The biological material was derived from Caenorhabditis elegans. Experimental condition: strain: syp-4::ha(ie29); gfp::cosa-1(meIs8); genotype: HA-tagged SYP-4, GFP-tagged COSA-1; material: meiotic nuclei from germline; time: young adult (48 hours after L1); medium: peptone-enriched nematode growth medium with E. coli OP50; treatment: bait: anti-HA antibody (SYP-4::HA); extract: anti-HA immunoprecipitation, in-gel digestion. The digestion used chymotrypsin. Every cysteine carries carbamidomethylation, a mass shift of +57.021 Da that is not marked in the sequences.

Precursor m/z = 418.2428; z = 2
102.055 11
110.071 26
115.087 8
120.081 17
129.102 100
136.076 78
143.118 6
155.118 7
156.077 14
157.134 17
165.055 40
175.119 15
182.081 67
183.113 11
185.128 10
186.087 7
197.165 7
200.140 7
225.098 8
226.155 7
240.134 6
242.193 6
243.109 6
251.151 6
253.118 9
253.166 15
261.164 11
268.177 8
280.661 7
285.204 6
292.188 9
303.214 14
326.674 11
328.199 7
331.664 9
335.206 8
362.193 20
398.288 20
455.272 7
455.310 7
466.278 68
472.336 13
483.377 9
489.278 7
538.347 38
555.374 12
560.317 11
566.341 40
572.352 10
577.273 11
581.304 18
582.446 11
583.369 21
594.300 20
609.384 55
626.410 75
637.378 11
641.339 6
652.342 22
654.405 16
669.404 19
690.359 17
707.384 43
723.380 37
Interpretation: KIRGQAY
Assignment confidence: 99%
Matched intensity: 37%; Bond coverage: 6 of 6; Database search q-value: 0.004; Source protein: Probable RNA 3'-terminal phosphate cyclase-like protein (ZK1127.5, Q23400); Measured neutral mass: 834.471 Da; Stretches of unproven order: none
Annotation:
102.055 11 unknown
110.071 26 unknown
115.087 8 unknown
120.081 17 unknown
129.102 100 unknown
136.076 78 imm Y
143.118 6 unknown
155.118 7 unknown
156.077 14 unknown
157.134 17 unknown
165.055 40 unknown
175.119 15 unknown
182.081 67 y1
183.113 11 unknown
185.128 10 unknown
186.087 7 unknown
197.165 7 unknown
200.140 7 unknown
225.098 8 unknown
226.155 7 unknown
240.134 6 unknown
242.193 6 unknown
243.109 6 unknown
251.151 6 unknown
253.118 9 y2
253.166 15 unknown
261.164 11 unknown
268.177 8 unknown
280.661 7 unknown
285.204 6 unknown
292.188 9 b5(2+)
303.214 14 unknown
326.674 11 unknown
328.199 7 unknown
331.664 9 unknown
335.206 8 unknown
362.193 20 unknown
398.288 20 b3
455.272 7 IRGQ internal
455.310 7 b4
466.278 68 unknown
472.336 13 unknown
483.377 9 unknown
489.278 7 unknown
538.347 38 unknown
555.374 12 a5
560.317 11 unknown
566.341 40 b5-17
572.352 10 unknown
577.273 11 y5-17
581.304 18 unknown
582.446 11 unknown
583.369 21 b5
594.300 20 y5
609.384 55 unknown
626.410 75 a6
637.378 11 b6-17
641.339 6 unknown
652.342 22 unknown
654.405 16 b6
669.404 19 unknown
690.359 17 y6-17
707.384 43 y6
723.380 37 unknown